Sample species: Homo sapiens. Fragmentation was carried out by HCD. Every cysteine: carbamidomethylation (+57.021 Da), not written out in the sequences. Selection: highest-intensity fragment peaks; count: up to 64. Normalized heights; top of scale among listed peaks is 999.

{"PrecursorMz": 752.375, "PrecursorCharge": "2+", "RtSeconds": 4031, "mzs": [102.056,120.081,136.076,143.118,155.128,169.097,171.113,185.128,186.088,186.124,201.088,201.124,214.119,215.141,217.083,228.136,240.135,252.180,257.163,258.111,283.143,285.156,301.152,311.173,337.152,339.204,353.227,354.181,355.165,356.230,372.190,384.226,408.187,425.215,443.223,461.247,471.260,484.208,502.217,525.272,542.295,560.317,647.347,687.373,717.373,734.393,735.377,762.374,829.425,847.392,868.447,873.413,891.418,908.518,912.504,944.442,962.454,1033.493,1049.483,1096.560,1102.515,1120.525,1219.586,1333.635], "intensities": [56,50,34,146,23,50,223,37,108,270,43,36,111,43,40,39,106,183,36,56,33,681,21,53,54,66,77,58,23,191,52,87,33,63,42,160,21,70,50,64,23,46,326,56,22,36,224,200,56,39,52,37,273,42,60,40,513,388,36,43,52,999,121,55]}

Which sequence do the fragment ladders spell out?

The precursor is at m/z 752.375, its charge is 2+, and its neutral mass is 1502.735 Da.

y ladder from the C-terminus, baseline water + proton = 19.018:
y 461.247: +442.229 = a gap (residues unknown)
y 560.317: +99.070 = V
y 647.347: +87.030 = S
y 762.374: +115.027 = D
y 891.418: +129.044 = E
y 962.454: +71.036 = A
y 1033.493: +71.039 = A
y 1120.525: +87.032 = S
y 1219.586: +99.061 = V
y 1333.635: +114.049 = N
MH+ exceeds the last y ion by 170.11, corresponding to a mass that would fit A + V, or G + L/I

b series | from N-terminus | start H+ (1.007):
b2 171.113: +170.106 = a mass that would fit A + V, or G + L/I
b3 285.156: +114.043 = N
b4 384.226: +99.070 = V
b5 471.260: +87.034 = S
b6 542.295: +71.035 = A
b 944.442: +402.147 = a gap (residues unknown)

So far the sequence reads [170.106 Da]NVSAAEDSV[442.229 Da], with masses in place of the unread parts.

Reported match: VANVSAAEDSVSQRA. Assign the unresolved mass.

170.106: VA, 170.106 by calculation
442.229: SQRA, 442.229 by calculation
The whole peptide comes to 1502.732 Da, against 1502.735 measured.

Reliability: 99%
Peak annotations: 461.247 (y4), 560.317 (y5), 647.347 (y6), 762.374 (y7), 891.418 (y8), 962.454 (y9), 1033.493 (y10), 1120.525 (y11), 1219.586 (y12), 1333.635 (y13), 171.113 (b2), 285.156 (b3), 384.226 (b4), 471.260 (b5), 542.295 (b6), 944.442 (b10), 873.413 (y8-H2O), 1102.515 (y11-H2O), 525.272 (b6-NH3), 143.118 (a2), 257.163 (a3), 356.230 (a4), 186.088 (int. AN), 186.124 (int. NV-CO), 201.088 (int. AE), 214.119 (int. NV), 283.143 (int. NVS-H2O), 301.152 (int. NVS), 372.190 (int. ANVS), 102.056 (imm E)